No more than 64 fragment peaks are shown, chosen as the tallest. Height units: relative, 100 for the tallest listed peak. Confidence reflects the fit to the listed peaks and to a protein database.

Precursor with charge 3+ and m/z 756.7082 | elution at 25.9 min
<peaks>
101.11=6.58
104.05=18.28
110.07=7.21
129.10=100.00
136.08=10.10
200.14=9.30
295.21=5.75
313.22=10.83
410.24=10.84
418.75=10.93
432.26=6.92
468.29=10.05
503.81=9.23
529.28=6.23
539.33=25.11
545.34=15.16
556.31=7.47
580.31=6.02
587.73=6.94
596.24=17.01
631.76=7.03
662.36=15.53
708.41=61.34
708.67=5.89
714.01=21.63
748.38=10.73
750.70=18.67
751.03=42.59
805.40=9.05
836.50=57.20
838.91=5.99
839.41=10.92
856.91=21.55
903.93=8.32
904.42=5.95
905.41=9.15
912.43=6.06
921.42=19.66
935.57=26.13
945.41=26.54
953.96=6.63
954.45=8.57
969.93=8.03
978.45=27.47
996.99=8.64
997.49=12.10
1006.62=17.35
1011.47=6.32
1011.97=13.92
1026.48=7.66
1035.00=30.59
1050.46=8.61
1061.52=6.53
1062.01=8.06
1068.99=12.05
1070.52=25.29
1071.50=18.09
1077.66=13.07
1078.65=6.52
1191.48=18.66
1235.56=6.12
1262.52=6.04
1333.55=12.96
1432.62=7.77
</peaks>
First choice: KALNECNGDMDAAVKYLREK (prob. 99%)
Modified residues: none | Mass error: -0.5 ppm | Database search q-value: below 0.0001 | Protein: Elongation factor Ts (tsf, B2UPX5) | Measured neutral mass: 2267.103 Da
Ion assignments: y3 (432.26); y4 (545.34); y5 (708.41); y6 (836.50); y6^2 (418.75); y7 (935.57); y7^2 (468.29); y8 (1006.62); y8^2 (503.81); y9^2 (539.33); y11^2 (662.36); y13^2 (748.38); y14^2 (805.40); y15^2 (856.91); y16^2 (921.42); y17^2 (978.45); y18^2 (1035.00); y19^2 (1070.52); y19^3 (714.01); b2 (200.14); b3 (313.22); b5 (556.31); b9 (945.41); b11 (1191.48); b11^2 (596.24); b12 (1262.52); b12^2 (631.76); b13 (1333.55); b14 (1432.62); b18^2 (996.99); b19^2 (1061.52); y1-18 (129.10); y16-18^2 (912.43); y17-17^2 (969.93); y18-17^2 (1026.48); y19-17^2 (1062.01); b3-18 (295.21); b4-17 (410.24); b11-17^2 (587.73); a1 (101.11); precursor-18^3 (750.70); precursor-17^3 (751.03); imm. M (104.05); imm. Y (136.08); b18^2 iso1 (997.49)

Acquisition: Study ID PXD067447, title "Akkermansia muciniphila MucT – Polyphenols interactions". In terms of species, the sample is from Akkermansia muciniphila ATCC BAA-835. The protease here was trypsin. The peptide ions were fragmented by HCD; the mass spectrometer was Orbitrap Exploris 480.